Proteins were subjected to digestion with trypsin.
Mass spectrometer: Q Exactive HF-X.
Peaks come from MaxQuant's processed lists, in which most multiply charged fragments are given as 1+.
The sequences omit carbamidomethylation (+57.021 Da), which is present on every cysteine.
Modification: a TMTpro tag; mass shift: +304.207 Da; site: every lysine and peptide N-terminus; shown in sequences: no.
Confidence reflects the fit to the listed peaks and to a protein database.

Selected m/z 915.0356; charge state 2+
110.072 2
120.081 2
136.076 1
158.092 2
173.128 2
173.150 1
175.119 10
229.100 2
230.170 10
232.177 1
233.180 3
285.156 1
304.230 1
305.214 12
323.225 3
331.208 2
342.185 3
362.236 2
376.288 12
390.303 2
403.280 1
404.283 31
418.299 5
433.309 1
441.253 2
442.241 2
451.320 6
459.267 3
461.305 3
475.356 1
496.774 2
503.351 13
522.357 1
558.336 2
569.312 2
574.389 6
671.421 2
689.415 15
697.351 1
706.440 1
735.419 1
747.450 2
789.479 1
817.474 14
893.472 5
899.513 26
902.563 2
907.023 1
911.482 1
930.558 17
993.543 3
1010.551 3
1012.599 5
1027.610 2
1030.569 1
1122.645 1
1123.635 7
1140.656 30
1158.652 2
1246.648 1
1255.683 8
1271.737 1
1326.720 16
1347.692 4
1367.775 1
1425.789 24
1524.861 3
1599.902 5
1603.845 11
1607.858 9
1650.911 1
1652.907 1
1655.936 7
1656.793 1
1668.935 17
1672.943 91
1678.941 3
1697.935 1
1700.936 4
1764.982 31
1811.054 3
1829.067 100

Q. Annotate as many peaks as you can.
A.
y1+ +R 175.12
y3+ +GV 331.21
y4+ +Q 459.27
y5+ +V 558.34
y6+ +L 671.42
y8+ +PM 899.51
y9+ +I 1012.60
y10+ +Q 1140.66
y11+ +D 1255.68
y12+ +A 1326.72
y13+ +V 1425.79
b1+ +V 404.28
b2+ +V 503.35
b3+ +A 574.39
b4+ +D 689.42
b5+ +Q 817.47
b6+ +I 930.56
b7+ +P 1027.61
b8+ +M 1158.65
b9+ +L 1271.74
y1-NH3+ 158.09
y4-H2O+ 441.25
y4-NH3+ 442.24
y10-NH3+ 1123.64
a1+ 376.29
a2+ 475.36
a5+ 789.48
a6+ 902.56
precursor+ 1829.07
int. VQG 285.16
int. IPM 342.19
int. PMLVQ 569.31
intact tag 305.21

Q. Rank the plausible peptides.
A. VVADQIPMLVQGVR (99%)

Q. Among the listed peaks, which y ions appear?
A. y1, y3, y4, y5, y6, y8, y9, y10, y11, y12 and y13.

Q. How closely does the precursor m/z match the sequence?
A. That is an error of +0.1 ppm, since the calculated m/z is 915.0355.